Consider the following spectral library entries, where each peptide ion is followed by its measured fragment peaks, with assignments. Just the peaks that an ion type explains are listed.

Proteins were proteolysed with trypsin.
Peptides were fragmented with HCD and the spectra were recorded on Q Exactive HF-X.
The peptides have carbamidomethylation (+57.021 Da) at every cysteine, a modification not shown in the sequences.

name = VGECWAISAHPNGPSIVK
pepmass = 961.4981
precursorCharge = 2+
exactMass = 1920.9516
mass|RA|annotation
129.104|9.3|a2
130.088|5.7|y1-NH3
133.045|5.1|immonium C(cam)
147.115|13.2|y1
157.099|4.3|b2
246.185|17.7|y2
286.143|8.2|b3
290.085|5.0|int(EC)
359.271|3.8|y3
418.161|13.3|int(CWA)
446.177|16.8|b4
531.249|6.0|int(CWAI)
533.188|3.7|int(GECW)
543.356|7.1|y5
566.299|3.0|int(PNGPSI)
600.381|14.0|y6
632.259|9.3|b5
645.867|3.3|y13++
675.299|8.3|a6
685.285|4.4|b6-H2O
703.296|24.8|b6
714.428|7.3|y7
738.914|7.2|y14++
773.360|7.9|b15-H2O++
773.850|3.3|b15-NH3++
782.367|5.0|b15++
788.384|6.2|a7
810.412|2.6|y15-NH3++
811.478|100.0|y8
816.382|15.1|b7
818.927|16.5|y15++
829.907|4.6|b16-H2O++
838.911|3.2|b16++
883.446|6.5|y16++
888.441|3.3|b17++
911.964|7.5|y17++
930.530|7.8|y9-H2O
948.539|30.7|y9
952.488|11.1|precursor-H2O++
952.986|16.9|precursor-NH3++
956.451|4.6|b9-H2O
974.460|6.3|b9
1019.578|21.7|y10
1083.516|9.3|a10
1089.592|3.8|y11-NH3
1106.610|81.3|y11
1111.514|30.6|b10
1219.697|37.2|y12
1290.735|36.5|y13
1322.613|4.6|b12
1476.812|10.9|y14
1676.801|4.3|b16
1775.886|3.3|b17
END
Match probability: 99%

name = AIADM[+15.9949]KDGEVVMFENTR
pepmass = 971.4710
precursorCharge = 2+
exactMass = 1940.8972
mass|RA|annotation
157.136|12.1|a2
175.122|8.1|y1
185.131|12.8|b2
256.168|2.2|b3
263.074|2.8|int(DM[+15.9949])
276.141|5.7|int(M[+15.9949]K)
276.171|3.1|y2
334.112|6.4|int(ADM[+15.9949])
371.196|7.9|b4
390.216|11.9|y3
391.168|2.9|int(DM[+15.9949]K)
454.235|2.8|b5-CH4SO
462.207|2.0|int(ADM[+15.9949]K)
501.250|1.8|y4-H2O
506.199|1.7|int(DM[+15.9949]KD)
518.234|5.9|b5
519.259|14.9|y4
582.330|4.7|b6-CH4SO
646.333|3.8|b6
666.330|19.6|y5
697.358|8.4|b7-CH4SO
712.858|5.8|y12++
743.350|2.3|b7-H2O
754.374|13.2|y13-CH4SO++
761.361|9.1|b7
777.366|2.1|y13-H2O++
786.376|22.9|y13++
797.372|30.4|y6
811.893|7.3|y14-CH4SO++
818.381|2.1|b8
843.891|9.6|y14++
847.409|12.4|y15-CH4SO++
870.886|2.0|y15-NH3++
879.411|22.7|y15++
883.428|3.0|b9-CH4SO
896.444|27.0|y7
935.952|2.3|y16++
939.471|100.0|precursor-CH4SO++
947.425|4.2|b9
962.466|13.1|precursor-H2O++
995.511|18.2|y8
1046.492|4.2|b10
1124.557|4.3|y9
1145.570|4.9|b11
1181.575|27.5|y10
1296.606|31.8|y11
1424.694|11.6|y12
1488.733|1.6|b14-CH4SO
1507.744|2.7|y13-CH4SO
END
Match probability: 99%

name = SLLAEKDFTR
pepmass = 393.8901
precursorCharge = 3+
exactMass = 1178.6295
mass|RA|annotation
102.057|2.5|immonium E
120.083|3.3|immonium F
157.136|13.0|int(LA-CO)
173.131|100.0|a2
175.121|6.6|y1
185.131|12.0|int(LA)
199.183|3.3|int(LL-CO)
201.126|18.8|b2
227.179|1.1|int(LL)
276.171|3.9|y2
314.176|1.6|int(LAE)
325.174|2.7|y5-NH3++
333.687|8.4|y5++
385.248|1.0|b4
389.204|11.5|y6-H2O++
398.209|5.0|y6++
423.241|12.0|y3
433.728|26.9|y7++
481.264|1.2|y8-H2O++
490.271|27.1|y8++
538.269|21.1|y4
546.811|1.1|y9++
666.366|17.7|y5
777.396|1.5|y6-H2O
795.410|14.5|y6
866.448|8.8|y7
END
Match probability: 99%

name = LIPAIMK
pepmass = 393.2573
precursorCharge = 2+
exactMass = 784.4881
mass|RA|annotation
104.055|1.3|immonium M
129.104|9.6|y1-H2O
130.088|4.2|y1-NH3
141.104|6.6|int(PA-CO)
147.115|11.2|y1
157.135|1.0|int(AI-CO)
169.100|32.3|int(PA)
185.130|1.4|int(AI)
199.183|100.0|a2
217.139|1.7|int(IM-CO)
227.179|15.5|b2
245.134|1.4|int(IM)
260.146|2.7|y2-H2O
278.157|23.3|y2
280.171|39.7|y5++
282.185|41.0|int(IPA)
391.243|14.0|y3
413.228|10.1|int(PAIM)
462.281|12.5|y4
559.335|80.9|y5
672.420|1.6|y6
END
Match probability: 99%

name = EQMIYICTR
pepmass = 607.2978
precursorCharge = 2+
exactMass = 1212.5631
mass|RA|annotation
102.057|10.6|a1
104.055|18.7|immonium M
136.078|10.3|immonium Y
175.121|7.3|y1
217.140|13.3|int(MI-CO)
230.117|2.5|a2
240.101|45.8|b2-H2O
241.083|7.5|b2-NH3
245.135|3.2|int(MI)
249.163|4.4|int(IY-CO)
258.112|35.4|b2
276.171|4.9|y2
277.158|3.0|int(IY)
371.143|39.5|b3-H2O
389.153|11.2|b3
419.177|6.7|y3-NH3
436.203|23.1|y3
484.228|8.6|b4-H2O
533.769|2.1|y8-H2O++
549.289|35.4|y4
712.354|100.0|y5
825.440|37.7|y6
956.483|44.9|y7
END
Match probability: 99%

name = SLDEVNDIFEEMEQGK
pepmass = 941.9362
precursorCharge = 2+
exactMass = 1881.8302
mass|RA|annotation
120.083|18.8|immonium F
129.104|12.9|y1-H2O
173.131|87.7|a2
201.126|54.0|b2
204.137|32.6|y2
298.144|13.9|b3-H2O
314.185|12.5|y3-H2O
315.170|18.2|y3-NH3
316.154|78.4|b3
332.198|31.6|y3
343.165|10.6|int(EVN)
344.150|30.4|int(DEV)
376.191|12.1|int(DIF)
417.204|18.4|a4
427.189|21.5|b4-H2O
445.199|64.1|b4
461.240|31.0|y4
516.274|19.1|a5
526.260|15.0|b5-H2O
544.266|16.6|b5
592.283|32.6|y5
721.326|34.6|y6
773.343|12.8|b7
850.373|37.3|y7
997.442|100.0|y8
1110.528|29.1|y9
1225.557|26.6|y10
1339.600|65.3|y11
1438.669|21.1|y12
END
Match probability: 99%